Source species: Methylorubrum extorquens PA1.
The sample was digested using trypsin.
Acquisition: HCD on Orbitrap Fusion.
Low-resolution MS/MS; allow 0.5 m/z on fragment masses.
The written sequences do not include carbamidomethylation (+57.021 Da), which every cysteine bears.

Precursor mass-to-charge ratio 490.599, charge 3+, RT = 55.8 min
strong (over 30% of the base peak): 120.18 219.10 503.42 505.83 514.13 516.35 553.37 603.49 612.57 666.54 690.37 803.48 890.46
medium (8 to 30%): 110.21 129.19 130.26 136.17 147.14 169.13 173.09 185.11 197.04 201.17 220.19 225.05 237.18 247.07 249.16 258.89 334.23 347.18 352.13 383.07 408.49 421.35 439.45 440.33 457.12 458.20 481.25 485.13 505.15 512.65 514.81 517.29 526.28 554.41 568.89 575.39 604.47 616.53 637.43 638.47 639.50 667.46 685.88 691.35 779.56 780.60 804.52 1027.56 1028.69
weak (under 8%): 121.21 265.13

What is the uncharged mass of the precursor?
Multiplying (m/z − 1.00728) by 3 gives a neutral mass of 1468.775 Da.

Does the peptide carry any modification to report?
Negative.

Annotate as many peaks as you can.
y1 +K = 147.14; y3 +SI = 347.18; y5 +ID = 575.39; y7 +PM = 803.48; y8 +S = 890.46; y9 +H = 1027.56; y9++ = 514.13; y11++ +PV = 612.57; y12++ +F = 685.88; b2 +VF = 247.07; b6++ = 334.23; b7++ +P = 383.07; y1-H2O = 129.19; b8-H2O++ = 439.45; b10-H2O++ = 553.37; a2 = 219.10; Imm-H = 110.21; Imm-F = 120.18; y7 isotope = 804.52; y9 isotope = 1028.69

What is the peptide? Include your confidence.
VFPVHSPMIDSIK [near certain, 99%]